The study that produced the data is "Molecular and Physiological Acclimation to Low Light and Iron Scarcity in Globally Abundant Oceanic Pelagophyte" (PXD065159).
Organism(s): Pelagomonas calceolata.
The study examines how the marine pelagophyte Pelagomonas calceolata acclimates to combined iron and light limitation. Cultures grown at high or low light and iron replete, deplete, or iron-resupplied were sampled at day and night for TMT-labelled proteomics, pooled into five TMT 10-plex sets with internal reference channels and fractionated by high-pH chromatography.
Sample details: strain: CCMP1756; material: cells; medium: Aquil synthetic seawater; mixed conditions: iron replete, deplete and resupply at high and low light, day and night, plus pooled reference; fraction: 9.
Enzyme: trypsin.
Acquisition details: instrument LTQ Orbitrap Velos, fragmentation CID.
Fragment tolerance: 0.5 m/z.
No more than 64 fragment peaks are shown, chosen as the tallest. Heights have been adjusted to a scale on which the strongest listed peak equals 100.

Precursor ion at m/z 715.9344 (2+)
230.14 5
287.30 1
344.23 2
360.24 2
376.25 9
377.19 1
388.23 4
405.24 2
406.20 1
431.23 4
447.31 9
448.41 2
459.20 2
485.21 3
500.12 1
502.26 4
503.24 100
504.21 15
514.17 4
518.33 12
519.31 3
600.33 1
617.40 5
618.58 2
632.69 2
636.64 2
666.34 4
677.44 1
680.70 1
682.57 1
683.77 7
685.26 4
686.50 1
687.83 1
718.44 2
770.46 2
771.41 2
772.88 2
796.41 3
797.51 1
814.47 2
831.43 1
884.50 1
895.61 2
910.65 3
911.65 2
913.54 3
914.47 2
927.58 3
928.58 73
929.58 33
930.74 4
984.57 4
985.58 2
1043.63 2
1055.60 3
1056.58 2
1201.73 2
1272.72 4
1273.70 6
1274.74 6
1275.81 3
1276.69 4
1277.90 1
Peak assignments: [(376.25, "y1"), (447.31, "y2"), (518.33, "y3"), (617.40, "y4"), (928.58, "y7"), (388.23, "b2"), (503.24, "b3"), (913.54, "b7"), (984.57, "b8"), (1055.60, "b9"), (910.65, "y7-H2O"), (485.21, "b3-H2O"), (796.41, "b6-H2O"), (895.61, "b7-H2O"), (377.19, "y1 M+1"), (448.41, "y2 M+1"), (504.21, "b3 M+1"), (519.31, "y3 M+1"), (618.58, "y4 M+1"), (797.51, "b6-H2O M+1"), (914.47, "b7 M+1"), (929.58, "y7 M+1"), (985.58, "b8 M+1"), (1056.58, "b9 M+1")]
First choice: (tmt)-GTDPLTVAAK(tmt) (99%)
Monoisotopic mass: 1429.8546 Da
Precursor error: -0.3 ppm
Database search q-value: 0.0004
Source protein: Peroxisomal membrane protein MPV17 (PECAL_5P14170, A0A8J2SQQ0)
Species: Pelagomonas calceolata
Neutral mass: 1429.854 Da